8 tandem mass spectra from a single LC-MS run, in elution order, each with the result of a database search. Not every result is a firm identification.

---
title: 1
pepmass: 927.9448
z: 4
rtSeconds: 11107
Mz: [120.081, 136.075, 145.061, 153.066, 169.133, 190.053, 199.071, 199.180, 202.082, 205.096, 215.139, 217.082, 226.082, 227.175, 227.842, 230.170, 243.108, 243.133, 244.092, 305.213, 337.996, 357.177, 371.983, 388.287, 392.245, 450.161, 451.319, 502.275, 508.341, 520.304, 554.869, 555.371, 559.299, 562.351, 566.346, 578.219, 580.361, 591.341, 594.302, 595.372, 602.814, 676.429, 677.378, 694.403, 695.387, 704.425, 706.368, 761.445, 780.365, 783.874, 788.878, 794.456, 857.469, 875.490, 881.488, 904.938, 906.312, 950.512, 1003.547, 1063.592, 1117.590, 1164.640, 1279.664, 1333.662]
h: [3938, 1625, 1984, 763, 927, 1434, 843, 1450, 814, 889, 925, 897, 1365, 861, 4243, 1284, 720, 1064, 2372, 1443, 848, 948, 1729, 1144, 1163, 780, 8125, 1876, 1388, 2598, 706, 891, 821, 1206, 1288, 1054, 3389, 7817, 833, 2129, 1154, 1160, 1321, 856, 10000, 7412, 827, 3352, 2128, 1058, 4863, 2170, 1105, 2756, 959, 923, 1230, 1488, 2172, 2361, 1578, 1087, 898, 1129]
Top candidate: (+304.21)-SQALGNQNSENEILLEGDDDTLS(+79.97)SVDEK(+304.21) (prob. 95%)
Matched intensity: 66%; Cleavages seen: 14 of 27
Fragment ions: 199.071 [int(SE-H2O)]; 199.180 [int(IL-CO)]; 202.082 [int(NS)]; 215.139 [int(TL)]; 217.082 [int(SE)]; 226.082 [int(EN-H2O)]; 227.175 [int(IL)]; 243.108 [int(NQ)]; 243.133 [int(EI)]; 244.092 [int(EN)]; 305.213 [intact tag]; 357.177 [int(NEI)]; 392.245 [b1]; 451.319 [y1]; 520.304 [b2]; 562.351 [y2-H2O]; 580.361 [y2]; 591.341 [b3]; 676.429 [a4]; 677.378 [y3-H2O]; 695.387 [y3]; 704.425 [b4]; 761.445 [b5]; 780.365 [y25^4+]; 783.874 [y12-H3PO4^2+]; 794.456 [y4]; 875.490 [b6]; 881.488 [y5]; 904.938 [y14-H3PO4^2+]; 950.512 [y6-H3PO4]; 1003.547 [b7]; 1063.592 [y7-H3PO4]; 1117.590 [b8]; 1164.640 [y8-H3PO4]; 1279.664 [y9-H3PO4]; 1333.662 [b10]

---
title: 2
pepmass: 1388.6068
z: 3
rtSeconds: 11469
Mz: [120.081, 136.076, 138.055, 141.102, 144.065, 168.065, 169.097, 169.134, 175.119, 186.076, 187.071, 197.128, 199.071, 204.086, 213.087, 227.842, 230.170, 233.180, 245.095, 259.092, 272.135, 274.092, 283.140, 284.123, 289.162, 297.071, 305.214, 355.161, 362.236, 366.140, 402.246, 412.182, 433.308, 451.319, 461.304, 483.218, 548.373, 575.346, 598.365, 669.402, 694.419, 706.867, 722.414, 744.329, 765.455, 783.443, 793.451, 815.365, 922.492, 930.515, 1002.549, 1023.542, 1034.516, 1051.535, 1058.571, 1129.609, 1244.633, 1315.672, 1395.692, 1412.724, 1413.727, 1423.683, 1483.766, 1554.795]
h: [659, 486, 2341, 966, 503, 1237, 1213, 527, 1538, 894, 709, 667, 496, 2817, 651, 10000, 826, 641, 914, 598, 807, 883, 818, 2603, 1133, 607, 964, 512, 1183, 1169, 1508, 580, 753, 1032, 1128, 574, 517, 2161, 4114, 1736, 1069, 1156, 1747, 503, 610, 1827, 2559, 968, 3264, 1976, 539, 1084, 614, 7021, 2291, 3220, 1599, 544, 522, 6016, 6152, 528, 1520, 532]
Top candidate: (+304.21)-GVNFAEEPM(+15.99)QSDS(+79.97)EDGEEEEAAPADAGAFNAPVINR (prob. 55%); else (+304.21)-GVNFAEEPM(+15.99)QS(+79.97)DSEDGEEEEAAPADAGAFNAPVINR (prob. 40%)
Fragment ions (first sequence): 120.081 [imm. F]; 141.102 [int(AP-CO)]; 169.097 [int(AP)]; 169.134 [int(PV-CO)]; 175.119 [y1]; 187.071 [int(GE)]; 197.128 [int(PV)]; 245.095 [int(PM(+15.99))]; 259.092 [int(EE)]; 272.135 [y2-NH3]; 283.140 [int(NAP)]; 284.123 [int(PAD)]; 289.162 [y2]; 305.214 [intact tag]; 355.161 [int(APAD)]; 362.236 [b1]; 402.246 [y3]; 412.182 [int(PADAG)]; 433.308 [a2]; 461.304 [b2]; 483.218 [int(PADAGA)]; 575.346 [b3]; 598.365 [y5]; 669.402 [y6]; 694.419 [a4]; 706.867 [y14^2+]; 722.414 [b4]; 765.455 [a5]; 783.443 [y7]; 793.451 [b5]; 922.492 [b6]; 930.515 [y8]; 1023.542 [a7]; 1034.516 [b7-NH3]; 1051.535 [b7]; 1058.571 [y10]; 1129.609 [y11]; 1244.633 [y12]; 1315.672 [y13]; 1395.692 [y14-NH3]; 1412.724 [y14]; 1413.727 [y14 iso1]; 1423.683 [b10]; 1483.766 [y15]; 1554.795 [y16]

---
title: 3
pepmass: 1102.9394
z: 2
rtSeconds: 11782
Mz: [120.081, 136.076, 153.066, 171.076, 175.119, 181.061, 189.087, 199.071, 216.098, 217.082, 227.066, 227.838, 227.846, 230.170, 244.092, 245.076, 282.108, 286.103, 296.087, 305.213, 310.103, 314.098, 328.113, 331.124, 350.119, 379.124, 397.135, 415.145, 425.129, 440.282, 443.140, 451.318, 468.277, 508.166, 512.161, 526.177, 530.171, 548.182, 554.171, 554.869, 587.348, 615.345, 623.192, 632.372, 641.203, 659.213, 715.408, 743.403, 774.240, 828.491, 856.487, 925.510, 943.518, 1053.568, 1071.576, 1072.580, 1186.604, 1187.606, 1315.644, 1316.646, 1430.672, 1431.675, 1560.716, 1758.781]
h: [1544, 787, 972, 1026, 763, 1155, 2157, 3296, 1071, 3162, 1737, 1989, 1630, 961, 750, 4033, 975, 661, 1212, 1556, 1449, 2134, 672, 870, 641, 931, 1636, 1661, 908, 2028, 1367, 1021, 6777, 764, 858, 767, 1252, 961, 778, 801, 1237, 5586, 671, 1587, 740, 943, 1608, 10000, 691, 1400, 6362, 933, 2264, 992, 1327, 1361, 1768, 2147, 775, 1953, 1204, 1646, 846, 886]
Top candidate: (+304.21)-YFQISQDEDES(+79.97)ESED (prob. 90%); else (+304.21)-YFQISQDEDESES(+79.97)ED (prob. 5%)
Matched intensity: 65%; Cleavages seen: 10 of 14
Fragment ions (first sequence): 120.081 [imm. F]; 136.076 [imm. Y]; 189.087 [int(ES-CO)]; 199.071 [int(ES-H2O)]; 216.098 [int(SQ)]; 217.082 [int(ES)]; 244.092 [int(QD)]; 245.076 [y2-H2O]; 305.213 [intact tag]; 331.124 [int(SQD)]; 350.119 [y3]; 440.282 [a1]; 468.277 [b1]; 548.182 [y5-H3PO4]; 587.348 [a2]; 615.345 [b2]; 715.408 [a3]; 743.403 [b3]; 828.491 [a4]; 856.487 [b4]; 925.510 [b5-H2O]; 943.518 [b5]; 1053.568 [b6-H2O]; 1071.576 [b6]; 1072.580 [b6 iso1]; 1186.604 [b7]; 1187.606 [b7 iso1]; 1315.644 [b8]; 1430.672 [b9]; 1431.675 [b9 iso1]

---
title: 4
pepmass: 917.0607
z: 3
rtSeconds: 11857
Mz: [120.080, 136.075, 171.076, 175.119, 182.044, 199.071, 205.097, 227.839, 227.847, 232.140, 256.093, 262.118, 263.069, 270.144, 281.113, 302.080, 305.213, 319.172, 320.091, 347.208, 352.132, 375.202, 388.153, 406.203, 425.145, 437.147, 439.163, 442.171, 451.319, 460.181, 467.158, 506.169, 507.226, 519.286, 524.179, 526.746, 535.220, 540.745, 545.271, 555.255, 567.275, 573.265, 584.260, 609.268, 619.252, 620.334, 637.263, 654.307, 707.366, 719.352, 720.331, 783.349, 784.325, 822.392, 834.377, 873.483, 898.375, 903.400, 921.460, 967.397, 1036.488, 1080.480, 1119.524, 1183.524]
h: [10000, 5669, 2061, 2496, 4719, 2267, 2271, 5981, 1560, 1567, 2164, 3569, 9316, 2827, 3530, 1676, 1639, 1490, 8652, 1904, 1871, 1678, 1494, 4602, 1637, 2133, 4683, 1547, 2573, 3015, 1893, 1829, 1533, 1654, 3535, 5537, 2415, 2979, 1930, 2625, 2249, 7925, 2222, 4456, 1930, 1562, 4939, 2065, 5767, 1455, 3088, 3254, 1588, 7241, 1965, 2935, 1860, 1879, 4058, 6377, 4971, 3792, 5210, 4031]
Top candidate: (+304.21)-M(+15.99)DSEDS(+79.97)ISSTIM(+15.99)DVDSTISSGR (prob. 95%)
Matched intensity: 32%; Cleavages seen: 15 of 21
Fragment ions: 175.119 [y1]; 232.140 [y2]; 305.213 [intact tag]; 319.172 [y3]; 406.203 [y4]; 519.286 [y5]; 567.275 [b2]; 620.334 [y6]; 654.307 [b3]; 707.366 [y7]; 719.352 [b4-CH4SO]; 783.349 [b4]; 822.392 [y8]; 834.377 [b5-CH4SO]; 898.375 [b5]; 921.460 [y9]; 967.397 [b6-H3PO4]; 1036.488 [y10]; 1080.480 [b7-H3PO4]; 1119.524 [y11-CH4SO]; 1183.524 [y11]

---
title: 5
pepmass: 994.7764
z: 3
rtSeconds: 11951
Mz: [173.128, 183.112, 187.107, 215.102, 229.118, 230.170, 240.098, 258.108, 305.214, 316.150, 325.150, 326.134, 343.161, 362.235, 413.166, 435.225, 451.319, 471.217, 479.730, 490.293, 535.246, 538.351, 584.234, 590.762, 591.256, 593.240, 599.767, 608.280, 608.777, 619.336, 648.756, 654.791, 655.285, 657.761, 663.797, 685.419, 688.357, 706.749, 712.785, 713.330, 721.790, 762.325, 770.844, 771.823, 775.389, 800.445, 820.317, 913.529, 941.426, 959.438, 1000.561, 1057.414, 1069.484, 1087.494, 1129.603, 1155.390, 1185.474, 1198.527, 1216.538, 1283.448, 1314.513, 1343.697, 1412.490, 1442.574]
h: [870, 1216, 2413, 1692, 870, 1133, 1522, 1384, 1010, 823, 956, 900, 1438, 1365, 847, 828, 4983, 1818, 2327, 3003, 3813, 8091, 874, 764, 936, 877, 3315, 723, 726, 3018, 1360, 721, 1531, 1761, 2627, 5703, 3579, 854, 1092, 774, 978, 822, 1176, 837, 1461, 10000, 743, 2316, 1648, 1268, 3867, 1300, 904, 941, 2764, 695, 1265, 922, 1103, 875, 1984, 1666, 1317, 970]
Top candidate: (+304.21)-GQES(+79.97)SS(+79.97)DQEQVDVESIDFSK(+304.21) (prob. 65%); else (+304.21)-GQESS(+79.97)S(+79.97)DQEQVDVESIDFSK(+304.21) (prob. 30%)
Fragment ions (first sequence): 187.107 [int(VD-CO)]; 215.102 [int(VD)]; 229.118 [int(VE)]; 240.098 [int(QE-H2O)]; 258.108 [int(QE)]; 305.214 [intact tag]; 316.150 [int(VES)]; 343.161 [int(QVD)]; 362.235 [b1]; 451.319 [y1]; 490.293 [b2]; 538.351 [y2]; 619.336 [b3]; 685.419 [y3]; 688.357 [b4-H3PO4]; 775.389 [b5-H3PO4]; 800.445 [y4]; 913.529 [y5]; 1000.561 [y6]; 1057.414 [b7-H3PO4]; 1129.603 [y7]; 1155.390 [b7]; 1185.474 [b8-H3PO4]; 1283.448 [b8]; 1314.513 [b9-H3PO4]; 1343.697 [y9]; 1412.490 [b9]; 1442.574 [b10-H3PO4]

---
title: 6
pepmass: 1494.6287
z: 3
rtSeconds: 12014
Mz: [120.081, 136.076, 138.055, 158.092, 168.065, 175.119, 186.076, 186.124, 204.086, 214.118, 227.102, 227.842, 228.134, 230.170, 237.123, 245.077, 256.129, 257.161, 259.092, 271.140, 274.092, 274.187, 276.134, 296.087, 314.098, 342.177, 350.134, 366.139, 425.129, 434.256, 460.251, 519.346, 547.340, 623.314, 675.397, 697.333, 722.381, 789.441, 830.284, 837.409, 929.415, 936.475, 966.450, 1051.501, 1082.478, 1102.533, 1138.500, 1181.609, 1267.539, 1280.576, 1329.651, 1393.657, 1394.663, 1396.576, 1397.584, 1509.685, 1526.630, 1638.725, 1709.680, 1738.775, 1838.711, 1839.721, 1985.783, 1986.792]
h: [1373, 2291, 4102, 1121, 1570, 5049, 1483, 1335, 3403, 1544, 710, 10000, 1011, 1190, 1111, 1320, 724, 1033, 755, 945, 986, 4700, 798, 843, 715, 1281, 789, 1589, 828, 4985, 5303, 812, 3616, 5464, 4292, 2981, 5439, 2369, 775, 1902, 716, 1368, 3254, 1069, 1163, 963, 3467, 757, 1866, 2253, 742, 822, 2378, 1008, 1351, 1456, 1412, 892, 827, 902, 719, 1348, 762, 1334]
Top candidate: (+304.21)-EIQNM(+15.99)DDNIDETYGVNVQFES(+79.97)DEEEGDEDVYGEVR (prob. 98%)
Matched intensity: 67%; Cleavages seen: 19 of 34
Fragment ions: 120.081 [imm. F]; 136.076 [imm. Y]; 158.092 [y1-NH3]; 175.119 [y1]; 186.124 [int(VN-CO)]; 214.118 [int(VN)]; 228.134 [int(NI)]; 245.077 [int(DE)]; 257.161 [y2-NH3]; 259.092 [int(EE)]; 271.140 [int(GVN)]; 274.187 [y2]; 276.134 [int(QF)]; 342.177 [int(NVQ)]; 350.134 [int(YGE)]; 434.256 [b1]; 460.251 [y4]; 519.346 [a2]; 547.340 [b2]; 623.314 [y5]; 675.397 [b3]; 722.381 [y6]; 789.441 [b4]; 837.409 [y7]; 936.475 [b5]; 966.450 [y8]; 1051.501 [b6]; 1102.533 [b7-CH4SO]; 1138.500 [y10]; 1267.539 [y11]; 1280.576 [b8]; 1329.651 [b9-CH4SO]; 1393.657 [b9]; 1396.576 [y12]; 1397.584 [y12 iso1]; 1709.680 [y15-H3PO4]; 1738.775 [b12]; 1838.711 [y16-H3PO4]; 1839.721 [y16-H3PO4 iso1]; 1985.783 [y17-H3PO4]; 1986.792 [y17-H3PO4 iso1]

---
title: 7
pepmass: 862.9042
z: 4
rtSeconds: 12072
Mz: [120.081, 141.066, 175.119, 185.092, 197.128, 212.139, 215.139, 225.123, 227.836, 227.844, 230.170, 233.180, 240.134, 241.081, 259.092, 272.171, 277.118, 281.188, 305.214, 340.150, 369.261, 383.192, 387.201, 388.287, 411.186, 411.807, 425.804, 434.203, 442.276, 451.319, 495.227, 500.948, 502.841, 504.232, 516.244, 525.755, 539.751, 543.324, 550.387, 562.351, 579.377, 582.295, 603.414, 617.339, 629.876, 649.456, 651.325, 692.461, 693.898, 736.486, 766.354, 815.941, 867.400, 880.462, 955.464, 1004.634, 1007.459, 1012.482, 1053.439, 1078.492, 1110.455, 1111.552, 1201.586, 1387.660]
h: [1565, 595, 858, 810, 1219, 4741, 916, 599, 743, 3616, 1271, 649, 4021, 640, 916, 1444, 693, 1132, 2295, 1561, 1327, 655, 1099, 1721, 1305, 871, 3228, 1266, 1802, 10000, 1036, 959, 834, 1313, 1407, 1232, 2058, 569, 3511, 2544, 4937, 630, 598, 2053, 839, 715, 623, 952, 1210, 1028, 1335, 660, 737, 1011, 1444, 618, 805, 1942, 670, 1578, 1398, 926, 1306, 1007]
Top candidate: (+304.21)-DSGSDTAS(+79.97)AIIPSTT(+79.97)PSVDSDDESVVK(+304.21) (prob. 35%); else (+304.21)-DSGSDTAS(+79.97)AIIPS(+79.97)TTPSVDSDDESVVK(+304.21) (prob. 20%); else (+304.21)-DSGSDTAS(+79.97)AIIPSTTPS(+79.97)VDSDDESVVK(+304.21) (prob. 15%); else (+304.21)-DSGSDTAS(+79.97)AIIPSTTPSVDS(+79.97)DDESVVK(+304.21) (prob. 10%); else anything else (prob. 20%)
Fragment ions (first sequence): 305.214 [intact tag]; 451.319 [y1]; 550.387 [y2]; 649.456 [y3]; 651.325 [b4]; 736.486 [y4]; 766.354 [b5]; 867.400 [b6]; 1007.459 [b8-H3PO4]; 1078.492 [b9-H3PO4]

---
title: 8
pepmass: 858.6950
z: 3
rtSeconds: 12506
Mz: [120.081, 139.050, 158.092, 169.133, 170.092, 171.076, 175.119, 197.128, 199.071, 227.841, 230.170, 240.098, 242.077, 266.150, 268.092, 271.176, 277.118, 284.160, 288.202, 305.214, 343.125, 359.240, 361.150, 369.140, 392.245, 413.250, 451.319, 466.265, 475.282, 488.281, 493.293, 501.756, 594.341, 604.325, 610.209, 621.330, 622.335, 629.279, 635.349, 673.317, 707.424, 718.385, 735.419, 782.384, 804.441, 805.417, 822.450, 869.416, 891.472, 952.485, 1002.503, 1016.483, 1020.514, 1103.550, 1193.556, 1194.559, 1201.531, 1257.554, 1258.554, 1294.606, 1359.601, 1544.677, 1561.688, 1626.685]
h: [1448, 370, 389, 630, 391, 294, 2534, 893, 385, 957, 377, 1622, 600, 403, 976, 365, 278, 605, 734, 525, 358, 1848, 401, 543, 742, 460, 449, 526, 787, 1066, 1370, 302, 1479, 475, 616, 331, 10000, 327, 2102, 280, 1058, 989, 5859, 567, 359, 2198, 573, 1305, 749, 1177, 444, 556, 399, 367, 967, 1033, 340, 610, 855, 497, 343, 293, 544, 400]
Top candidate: (+304.21)-STEISS(+79.97)ETGS(+79.97)DFSM(+15.99)FEALR (prob. 75%); else (+304.21)-STEISS(+79.97)ET(+79.97)GSDFSM(+15.99)FEALR (prob. 15%); else (+304.21)-STEISSET(+79.97)GS(+79.97)DFSM(+15.99)FEALR (prob. 5%)
Fragment ions (first sequence): 120.081 [imm. F]; 158.092 [y1-NH3]; 175.119 [y1]; 271.176 [y2-NH3]; 277.118 [int(FE)]; 288.202 [y2]; 305.214 [intact tag]; 359.240 [y3]; 392.245 [b1]; 475.282 [b2-H2O]; 488.281 [y4]; 493.293 [b2]; 594.341 [a3]; 604.325 [b3-H2O]; 622.335 [b3]; 629.279 [y11-H3PO4^2+]; 635.349 [y5]; 707.424 [a4]; 718.385 [y6-CH4SO]; 735.419 [b4]; 782.384 [y6]; 804.441 [b5-H2O]; 805.417 [y7-CH4SO]; 822.450 [b5]; 869.416 [y7]; 891.472 [b6-H3PO4]; 952.485 [y8-CH4SO]; 1016.483 [y8]; 1020.514 [b7-H3PO4]; 1201.531 [b8-H2O]; 1257.554 [y11-H3PO4]; 1258.554 [b9-H2O]

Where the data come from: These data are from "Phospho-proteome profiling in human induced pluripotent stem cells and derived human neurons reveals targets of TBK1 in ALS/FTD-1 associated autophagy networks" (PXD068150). Taxon: Homo sapiens. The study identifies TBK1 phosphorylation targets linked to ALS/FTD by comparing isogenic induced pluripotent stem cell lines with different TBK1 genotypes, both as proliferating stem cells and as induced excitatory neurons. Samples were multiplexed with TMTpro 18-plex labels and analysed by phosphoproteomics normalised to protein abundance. Experimental condition: method: TMTpro 18-plex, Orbitrap HCD MS2. Proteins were digested with trypsin. Tandem mass spectra were obtained by HCD.